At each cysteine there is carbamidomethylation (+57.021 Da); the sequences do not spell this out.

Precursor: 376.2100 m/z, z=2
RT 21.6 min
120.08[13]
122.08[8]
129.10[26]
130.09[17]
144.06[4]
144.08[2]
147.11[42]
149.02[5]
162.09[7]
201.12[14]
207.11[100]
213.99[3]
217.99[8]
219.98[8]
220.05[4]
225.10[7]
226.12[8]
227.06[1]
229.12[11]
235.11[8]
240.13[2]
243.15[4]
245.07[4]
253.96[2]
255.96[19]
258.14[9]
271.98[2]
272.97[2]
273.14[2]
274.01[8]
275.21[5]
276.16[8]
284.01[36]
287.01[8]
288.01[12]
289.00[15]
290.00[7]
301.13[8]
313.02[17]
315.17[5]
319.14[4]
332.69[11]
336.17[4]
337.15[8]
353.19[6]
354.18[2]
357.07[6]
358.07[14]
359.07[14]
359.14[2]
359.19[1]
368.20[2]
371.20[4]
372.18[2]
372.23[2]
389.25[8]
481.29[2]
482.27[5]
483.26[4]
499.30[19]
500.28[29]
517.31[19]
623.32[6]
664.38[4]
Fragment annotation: F immonium (120.08); y1-18 (129.10); y1-17 (130.09); y1 (147.11); a2 (207.11); b2 (235.11); y2 (275.21); y5(2+) (332.69); QNK internal (371.20); y3-17 (372.23); y3 (389.25); y4-18 (499.30); y4-17 (500.28); y4 (517.31); y5 (664.38)
Plausible peptides:
#1 SFQNKK: 0.99
Modifications: none | Chemical formula: C33H54N10O10 | Calculated mass: 750.4024 Da

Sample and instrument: Organism(s): Homo sapiens. Digested with trypsin. Ion dissociation was performed by HCD.